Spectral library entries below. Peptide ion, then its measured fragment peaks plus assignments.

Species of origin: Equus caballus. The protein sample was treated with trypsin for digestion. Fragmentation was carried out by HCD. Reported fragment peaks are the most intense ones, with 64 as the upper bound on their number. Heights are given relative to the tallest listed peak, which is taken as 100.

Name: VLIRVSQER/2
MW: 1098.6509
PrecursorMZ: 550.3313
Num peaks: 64
141.065 3
143.118 9
147.112 4
157.108 5 y1-18
158.092 14 y1-17
171.113 3
175.119 100 y1
175.134 5
185.165 66 a2
186.123 4
187.129 4
187.144 28
199.180 19
213.160 42 b2
215.139 4
226.155 4
228.135 4
253.165 4
269.124 3
287.137 3 y2-17
304.161 3 y2
332.230 3
356.191 3
366.251 3
427.193 5
442.277 9
443.267 4
444.213 3
465.321 4 b4-17
482.345 12 b4
492.285 4 y8-17^2
519.252 22 y4
530.256 4
541.330 5 p-18^2
541.822 10 p-17^2
573.372 3
581.411 3 b5
591.296 3
608.313 4
618.321 34 y5
668.444 3 b6
673.400 5
714.370 4
719.347 3
720.344 5
732.398 4
740.358 3
757.395 37 y6-17
764.351 3
768.511 10 a7
773.506 4
774.007 10
786.427 5
796.506 13 b7
815.470 3
816.479 4
827.476 11
870.476 61 y7-17
873.472 18
897.558 25
925.548 21 b8
940.555 4
943.564 10
983.562 17 y8-17
Estimated probability: 99%